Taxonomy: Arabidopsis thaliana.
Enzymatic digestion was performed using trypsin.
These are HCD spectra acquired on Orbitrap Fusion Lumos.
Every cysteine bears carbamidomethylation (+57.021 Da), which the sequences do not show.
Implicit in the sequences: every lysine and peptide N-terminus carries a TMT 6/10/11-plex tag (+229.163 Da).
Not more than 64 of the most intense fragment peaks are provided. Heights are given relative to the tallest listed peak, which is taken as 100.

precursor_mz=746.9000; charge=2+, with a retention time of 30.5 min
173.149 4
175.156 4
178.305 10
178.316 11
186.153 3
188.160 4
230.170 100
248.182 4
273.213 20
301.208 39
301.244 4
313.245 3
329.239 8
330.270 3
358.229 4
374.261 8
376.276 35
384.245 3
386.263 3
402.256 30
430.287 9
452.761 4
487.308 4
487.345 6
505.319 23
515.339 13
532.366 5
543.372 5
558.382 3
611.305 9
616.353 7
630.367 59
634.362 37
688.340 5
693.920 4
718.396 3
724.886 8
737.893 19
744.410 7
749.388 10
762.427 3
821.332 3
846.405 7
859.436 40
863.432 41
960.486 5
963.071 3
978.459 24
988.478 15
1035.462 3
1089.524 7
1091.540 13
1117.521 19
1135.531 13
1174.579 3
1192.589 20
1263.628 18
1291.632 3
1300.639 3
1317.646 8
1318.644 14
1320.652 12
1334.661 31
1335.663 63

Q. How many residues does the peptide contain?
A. A total of 9 residues.

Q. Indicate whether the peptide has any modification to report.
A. Nope.

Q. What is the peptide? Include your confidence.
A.
* ATLDNDEEK | 99%

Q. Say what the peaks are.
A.
* 230.170 = intact tag
* 630.367 = b4
* 863.432 = y5
* 859.436 = b6
* 301.208 = b1
* 634.362 = y3
* 376.276 = y1
* 402.256 = b2
* 978.459 = y6
* 505.319 = y2
* 1192.589 = y8
* 273.213 = a1
* 1117.521 = b8
* 737.893 = precursor-18^2
* 988.478 = b7
* 1091.540 = y7
* 515.339 = b3
* 749.388 = y4
* 374.261 = a2
* 616.353 = y3-18
* 846.405 = y5-17
* 1089.524 = a8
* 744.410 = b5
* 487.345 = a3
* 960.486 = a7
* 487.308 = y2-18
* 384.245 = b2-18
* 1174.579 = y8-18

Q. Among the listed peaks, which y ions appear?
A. y1, y2, y3, y4, y5, y6, y7 and y8.

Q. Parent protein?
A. Chaperonin 60 subunit beta 1, chloroplastic (CPN60B1, P21240), residues 485 to 493.